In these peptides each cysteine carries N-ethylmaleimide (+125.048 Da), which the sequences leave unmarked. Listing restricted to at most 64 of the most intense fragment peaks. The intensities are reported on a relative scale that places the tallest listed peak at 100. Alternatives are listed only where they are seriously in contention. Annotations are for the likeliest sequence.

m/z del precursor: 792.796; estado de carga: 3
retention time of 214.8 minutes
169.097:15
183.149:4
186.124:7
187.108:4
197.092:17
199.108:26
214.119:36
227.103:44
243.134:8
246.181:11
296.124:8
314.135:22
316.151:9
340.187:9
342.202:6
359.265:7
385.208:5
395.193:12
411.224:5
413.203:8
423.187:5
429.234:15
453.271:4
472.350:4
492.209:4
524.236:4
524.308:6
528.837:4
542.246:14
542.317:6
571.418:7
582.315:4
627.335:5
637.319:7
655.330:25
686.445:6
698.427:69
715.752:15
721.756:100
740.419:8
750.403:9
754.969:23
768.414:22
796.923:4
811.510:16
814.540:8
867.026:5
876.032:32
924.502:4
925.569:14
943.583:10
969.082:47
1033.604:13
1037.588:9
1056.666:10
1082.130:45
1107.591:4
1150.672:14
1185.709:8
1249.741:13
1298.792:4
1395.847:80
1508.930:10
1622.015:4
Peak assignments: [(169.097, "internal SV-H2O"), (186.124, "a2"), (187.108, "internal SV"), (197.092, "b2-NH3"), (199.108, "internal PE-CO"), (214.119, "b2"), (227.103, "internal PE"), (243.134, "internal EL"), (246.181, "y2"), (296.124, "internal PES-H2O"), (314.135, "internal PES"), (316.151, "internal ESV"), (340.187, "internal PLE"), (342.202, "internal VEL"), (359.265, "y3"), (413.203, "internal PESV"), (423.187, "b4-NH3"), (429.234, "internal SVEL"), (453.271, "internal ELLP"), (472.350, "y4"), (528.837, "y9²⁺"), (542.246, "internal PESVE"), (571.418, "y5"), (582.315, "internal PLEIE"), (655.330, "internal PESVEL"), (686.445, "y6"), (698.427, "y12²⁺"), (721.756, "y19³⁺"), (754.969, "y13²⁺"), (811.510, "y14²⁺"), (814.540, "y7"), (867.026, "y15-H2O²⁺"), (876.032, "y15²⁺"), (925.569, "y16²⁺"), (943.583, "y8"), (969.082, "y17²⁺"), (1033.604, "y18²⁺"), (1056.666, "y9"), (1082.130, "y19²⁺"), (1185.709, "y10"), (1298.792, "y11"), (1395.847, "y12"), (1508.930, "y13"), (1622.015, "y14")]
Match: VNPESVELLPLEIEKDVLLVK
Probability correct: 99%
Runners-up: n/a
PTMs: none; Chemical formula: C109H186N24O34; Calculated monoisotopic mass: 2375.3563 Da; Bond coverage: 18 of 20; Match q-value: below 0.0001; Observed mass: 2375.366 Da

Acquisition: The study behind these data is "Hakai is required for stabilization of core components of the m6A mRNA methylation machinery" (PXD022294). The biological material was derived from Drosophila melanogaster. Sample conditions: strain: S2R+; material: cells; genotype: control knockdown (lacZ dsRNA). The proteins underwent trypsin digestion. Which instrument and fragmentation? Q Exactive Plus and HCD.